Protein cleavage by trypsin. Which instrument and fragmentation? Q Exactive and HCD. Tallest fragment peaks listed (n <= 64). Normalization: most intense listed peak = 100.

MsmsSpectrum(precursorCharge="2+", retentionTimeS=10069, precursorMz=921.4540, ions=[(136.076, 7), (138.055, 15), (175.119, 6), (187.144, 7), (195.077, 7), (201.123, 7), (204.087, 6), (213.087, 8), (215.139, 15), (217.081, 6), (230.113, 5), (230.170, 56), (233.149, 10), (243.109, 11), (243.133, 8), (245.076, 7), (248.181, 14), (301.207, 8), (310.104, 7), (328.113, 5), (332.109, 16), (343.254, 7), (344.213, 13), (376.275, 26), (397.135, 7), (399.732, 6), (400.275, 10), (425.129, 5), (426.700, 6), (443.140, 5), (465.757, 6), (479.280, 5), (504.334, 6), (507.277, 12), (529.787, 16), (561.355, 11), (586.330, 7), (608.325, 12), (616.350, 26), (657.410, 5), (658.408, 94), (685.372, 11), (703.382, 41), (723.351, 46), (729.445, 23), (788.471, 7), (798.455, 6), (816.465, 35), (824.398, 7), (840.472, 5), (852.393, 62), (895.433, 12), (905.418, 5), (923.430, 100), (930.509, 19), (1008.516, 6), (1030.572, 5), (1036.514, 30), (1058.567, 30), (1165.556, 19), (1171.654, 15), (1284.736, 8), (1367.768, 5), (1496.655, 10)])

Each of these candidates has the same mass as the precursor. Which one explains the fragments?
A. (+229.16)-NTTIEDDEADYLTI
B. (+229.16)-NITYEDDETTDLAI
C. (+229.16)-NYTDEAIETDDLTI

Answer: C ((+229.16)-NYTDEAIETDDLTI).

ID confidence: 90%
Matched peaks: 233.149 y2 +TI; 344.213 b1 +(+229.16)-N; 507.277 b2 +Y; 608.325 b3 +T; 723.351 b4 +D; 852.393 b5 +E; 923.430 b6 +A; 1036.514 b7 +I; 1165.556 b8 +E; 1496.655 b11 +TDD; 215.139 y2-H2O; 905.418 b6-H2O; 479.280 a2; 824.398 a5; 895.433 a6; 1008.516 a7; 332.109 internal TDD; 136.076 immonium Y; 230.170 intact tag